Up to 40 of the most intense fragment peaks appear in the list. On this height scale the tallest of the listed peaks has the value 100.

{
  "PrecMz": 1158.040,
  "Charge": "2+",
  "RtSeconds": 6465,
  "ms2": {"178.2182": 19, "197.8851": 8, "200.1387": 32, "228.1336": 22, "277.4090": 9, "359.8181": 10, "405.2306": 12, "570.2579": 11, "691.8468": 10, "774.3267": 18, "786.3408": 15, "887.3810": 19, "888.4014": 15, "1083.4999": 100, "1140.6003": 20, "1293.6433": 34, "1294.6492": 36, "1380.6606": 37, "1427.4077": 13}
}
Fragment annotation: 200.1387 (a2) | 228.1336 (b2) | 570.2579 (y4) | 786.3408 (y6) | 887.3810 (y7) | 1083.4999 (y9) | 1293.6433 (y11) | 1294.6492 (y11 M+1) | 1380.6606 (y12)
Proposed peptide: NILDSDNYSPIPVTSEEMYK
Probability correct: 90%
Close rivals: nothing close
PTMs: none | Protein: Exocyst complex component 6B (EXOC6B, Q9Y2D4) | Protein positions: 447-466 | Organism: Homo sapiens | Observed mass: 2314.065 Da

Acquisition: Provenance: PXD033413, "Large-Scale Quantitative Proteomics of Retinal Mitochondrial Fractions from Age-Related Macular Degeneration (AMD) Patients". The material is from Homo sapiens. Recorded for this sample: material: retinal pigment epithelium, organelle-enriched fraction; clinical group: early AMD (Minnesota Grading System stage 2). The enzyme used for digestion was trypsin. For these measurements the instrument was Orbitrap Fusion Lumos.